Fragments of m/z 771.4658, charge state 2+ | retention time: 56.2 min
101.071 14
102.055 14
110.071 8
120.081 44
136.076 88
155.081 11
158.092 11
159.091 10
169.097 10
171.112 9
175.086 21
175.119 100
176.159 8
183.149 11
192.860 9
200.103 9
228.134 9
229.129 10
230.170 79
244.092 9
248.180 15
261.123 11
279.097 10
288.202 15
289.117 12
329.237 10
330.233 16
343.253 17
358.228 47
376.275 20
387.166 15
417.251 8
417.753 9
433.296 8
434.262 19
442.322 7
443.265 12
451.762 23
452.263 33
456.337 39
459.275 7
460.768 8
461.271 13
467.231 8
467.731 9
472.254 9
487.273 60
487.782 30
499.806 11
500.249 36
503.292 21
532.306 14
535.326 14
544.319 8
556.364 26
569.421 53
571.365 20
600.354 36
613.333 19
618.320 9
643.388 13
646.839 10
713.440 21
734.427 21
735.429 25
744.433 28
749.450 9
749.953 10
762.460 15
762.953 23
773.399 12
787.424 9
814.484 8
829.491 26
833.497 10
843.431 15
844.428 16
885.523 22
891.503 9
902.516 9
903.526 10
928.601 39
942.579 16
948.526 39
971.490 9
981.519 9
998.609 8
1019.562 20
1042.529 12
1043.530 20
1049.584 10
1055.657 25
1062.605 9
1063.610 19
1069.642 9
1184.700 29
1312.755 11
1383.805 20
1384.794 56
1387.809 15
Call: (tmt)-QELITALANLAR, confident
PTMs: a TMT 6/10/11-plex tag on the N-terminus
Elemental formula: C65[13C]4H121N18[15N]O20
Cleavages seen: 9 of 11
Precursor neutral mass: 1540.917 Da
Peak labels:
| m/z | ion |
|---|---|
| 101.07 | imm Q |
| 102.06 | imm E |
| 158.09 | y1-NH3+ |
| 175.12 | y1+ |
| 229.13 | y2-NH3+ |
| 230.17 | intact tag |
| 330.23 | a1+ |
| 358.23 | b1+ |
| 459.28 | a2+ |
| 487.27 | b2+ |
| 544.32 | y5+ |
| 600.35 | b3+ |
| 713.44 | b4+ |
| 762.46 | prec-H2O++ |
| 762.95 | prec-NH3++ |
| 814.48 | b5+ |
| 829.49 | y8+ |
| 885.52 | b6+ |
| 942.58 | y9+ |
| 998.61 | b7+ |
| 1055.66 | y10+ |
| 1069.64 | b8+ |
| 1184.70 | y11+ |

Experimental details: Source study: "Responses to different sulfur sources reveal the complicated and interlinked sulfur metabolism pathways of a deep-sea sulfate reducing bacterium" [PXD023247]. The sample originates from Oceanidesulfovibrio marinus. Sample details: run type: fraction series; strain: CS1; material: cells. Digest: trypsin. The mass spectrometer used was Q Exactive Plus, with HCD as the fragmentation method.